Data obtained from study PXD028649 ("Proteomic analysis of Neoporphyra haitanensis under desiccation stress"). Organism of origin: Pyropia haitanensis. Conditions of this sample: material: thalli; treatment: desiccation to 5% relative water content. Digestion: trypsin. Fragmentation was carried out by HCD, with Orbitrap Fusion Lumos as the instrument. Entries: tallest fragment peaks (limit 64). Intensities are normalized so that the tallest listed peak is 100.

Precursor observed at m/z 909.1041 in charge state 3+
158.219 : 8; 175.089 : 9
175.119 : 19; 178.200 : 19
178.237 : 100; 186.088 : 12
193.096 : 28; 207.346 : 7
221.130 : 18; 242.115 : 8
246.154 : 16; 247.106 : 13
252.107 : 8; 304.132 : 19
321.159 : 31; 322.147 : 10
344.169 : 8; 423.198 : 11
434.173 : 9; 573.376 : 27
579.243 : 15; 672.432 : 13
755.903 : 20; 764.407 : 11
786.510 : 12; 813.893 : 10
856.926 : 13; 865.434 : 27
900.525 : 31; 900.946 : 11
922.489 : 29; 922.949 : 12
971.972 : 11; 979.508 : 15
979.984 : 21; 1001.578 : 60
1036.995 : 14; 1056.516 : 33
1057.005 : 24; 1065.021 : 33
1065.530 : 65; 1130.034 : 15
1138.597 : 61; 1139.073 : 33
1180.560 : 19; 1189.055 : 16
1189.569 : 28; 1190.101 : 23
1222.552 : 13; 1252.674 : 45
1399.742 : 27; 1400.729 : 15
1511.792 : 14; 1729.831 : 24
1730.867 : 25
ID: GAGYTFGNDISDQFNHTNNVTLIAR
Probability: 98%
Other contenders: none
Mods: none
Precursor error: +0.5 ppm
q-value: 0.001
From protein: Uncharacterized protein (I4F81_003711, A0ACC3BUI7)
Neutral mass: 2724.290 Da
Identified fragments: y19(2+) 13C at 1065.530; y9 at 1001.578; y11 at 1252.674; y19-NH3(2+) at 1056.516; y19(2+) at 1065.021; y8 at 900.525; y15(2+) at 865.434; y12 at 1399.742; y5 at 573.376; y15 at 1729.831; y13-NH3(2+) at 755.903; y1 at 175.119; y21-NH3(2+) at 1180.560; y2 at 246.154; y17(2+) at 979.508; y20-NH3(2+) at 1130.034; y6 at 672.432; y15-NH3(2+) at 856.926; b3 at 186.088; y13(2+) at 764.407